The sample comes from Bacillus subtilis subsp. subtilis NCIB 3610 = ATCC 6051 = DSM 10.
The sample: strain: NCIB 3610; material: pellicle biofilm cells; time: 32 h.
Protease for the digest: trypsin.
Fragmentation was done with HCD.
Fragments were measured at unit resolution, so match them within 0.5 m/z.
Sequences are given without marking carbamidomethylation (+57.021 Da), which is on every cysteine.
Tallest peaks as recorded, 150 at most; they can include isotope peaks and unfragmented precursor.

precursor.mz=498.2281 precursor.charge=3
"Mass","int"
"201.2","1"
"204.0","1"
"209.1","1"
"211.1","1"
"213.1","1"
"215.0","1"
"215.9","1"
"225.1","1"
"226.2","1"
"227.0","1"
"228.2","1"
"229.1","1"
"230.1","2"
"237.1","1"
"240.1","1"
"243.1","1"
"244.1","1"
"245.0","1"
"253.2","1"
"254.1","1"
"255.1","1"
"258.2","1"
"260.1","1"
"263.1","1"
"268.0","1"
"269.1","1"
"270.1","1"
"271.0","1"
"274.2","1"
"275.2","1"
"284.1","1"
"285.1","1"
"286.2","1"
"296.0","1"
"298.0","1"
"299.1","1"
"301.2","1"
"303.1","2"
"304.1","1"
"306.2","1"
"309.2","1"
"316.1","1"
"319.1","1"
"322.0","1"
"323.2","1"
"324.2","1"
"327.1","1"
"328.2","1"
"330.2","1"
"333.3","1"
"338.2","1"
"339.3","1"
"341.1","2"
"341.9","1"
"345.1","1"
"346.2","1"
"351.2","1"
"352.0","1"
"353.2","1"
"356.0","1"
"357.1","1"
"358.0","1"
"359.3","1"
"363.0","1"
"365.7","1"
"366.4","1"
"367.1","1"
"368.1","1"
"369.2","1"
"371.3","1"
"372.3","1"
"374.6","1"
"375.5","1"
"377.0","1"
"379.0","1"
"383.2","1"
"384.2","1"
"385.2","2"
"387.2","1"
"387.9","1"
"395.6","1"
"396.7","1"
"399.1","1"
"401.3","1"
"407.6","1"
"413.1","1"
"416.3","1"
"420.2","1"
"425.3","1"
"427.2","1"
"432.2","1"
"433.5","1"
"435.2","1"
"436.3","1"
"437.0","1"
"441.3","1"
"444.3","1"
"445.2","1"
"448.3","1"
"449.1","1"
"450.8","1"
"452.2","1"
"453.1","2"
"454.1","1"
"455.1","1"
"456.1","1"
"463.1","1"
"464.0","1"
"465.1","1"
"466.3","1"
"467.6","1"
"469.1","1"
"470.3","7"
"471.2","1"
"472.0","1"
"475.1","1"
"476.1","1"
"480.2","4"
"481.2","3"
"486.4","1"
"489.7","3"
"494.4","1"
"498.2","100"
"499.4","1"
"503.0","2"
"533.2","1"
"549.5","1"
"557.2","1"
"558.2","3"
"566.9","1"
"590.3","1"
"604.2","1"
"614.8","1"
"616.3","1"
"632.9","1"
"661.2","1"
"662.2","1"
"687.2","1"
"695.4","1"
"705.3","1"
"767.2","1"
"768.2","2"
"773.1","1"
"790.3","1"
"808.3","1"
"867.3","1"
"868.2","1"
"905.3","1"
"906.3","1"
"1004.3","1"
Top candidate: DGGMQVDQETEKR, 0.99
Elemental formula: C58H97N19O25S; Backbone bonds with an ion: 7 of 12; Source protein: Polyketide synthase PksN (pksN, O31782); Species: Bacillus subtilis; Precursor neutral mass: 1491.662 Da; Order not shown by the fragments: D1-G3, Q8-E9, T10-E11, K12-R13
Assigned peaks:
303.1 y2 +KR
533.2 y4 +TE
790.3 y6 +QE
905.3 y7 +D
453.1 y7^2
503.0 y8^2 +V
566.9 y9^2 +Q
230.1 b3 +DGG